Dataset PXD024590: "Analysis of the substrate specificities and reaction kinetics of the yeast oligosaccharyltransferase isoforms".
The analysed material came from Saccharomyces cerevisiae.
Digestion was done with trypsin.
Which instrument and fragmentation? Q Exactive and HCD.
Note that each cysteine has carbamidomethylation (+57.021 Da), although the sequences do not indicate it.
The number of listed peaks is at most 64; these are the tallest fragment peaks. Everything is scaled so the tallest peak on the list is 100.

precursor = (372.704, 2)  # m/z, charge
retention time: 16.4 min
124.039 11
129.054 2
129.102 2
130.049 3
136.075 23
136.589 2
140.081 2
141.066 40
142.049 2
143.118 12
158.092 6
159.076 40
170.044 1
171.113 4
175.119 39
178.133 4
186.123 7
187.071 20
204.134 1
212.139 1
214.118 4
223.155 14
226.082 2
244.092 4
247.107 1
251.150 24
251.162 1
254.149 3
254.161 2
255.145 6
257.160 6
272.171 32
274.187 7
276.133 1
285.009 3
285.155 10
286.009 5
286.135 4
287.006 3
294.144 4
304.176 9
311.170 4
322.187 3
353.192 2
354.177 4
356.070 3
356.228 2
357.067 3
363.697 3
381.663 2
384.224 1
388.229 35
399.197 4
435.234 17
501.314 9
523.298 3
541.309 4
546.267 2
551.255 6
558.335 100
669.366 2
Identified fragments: 175.119 (y(1)); 274.187 (y(2)); 388.229 (y(3)); 501.314 (y(4)); 251.162 (y(4)++); 558.335 (y(5)); 187.071 (b(2)); 244.092 (b(3)); 158.092 (y(1)-NH3); 257.160 (y(2)-NH3); 541.309 (y(5)-NH3); 669.366 (y(6)-H2O); 226.082 (b(3)-H2O); 159.076 (a(2)); 363.697 (parent-H2O++); 143.118 (int GI-CO); 171.113 (int GI); 186.123 (int NV-CO); 214.118 (int NV); 285.155 (int GIN); 384.224 (int GINV)
Putative peptide: GEGINVR
Estimated confidence: confident
Runners-up: nothing close
Calculated monoisotopic mass: 743.3926 Da
Explained intensity: 55%
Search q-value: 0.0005
Observed mass: 743.393 Da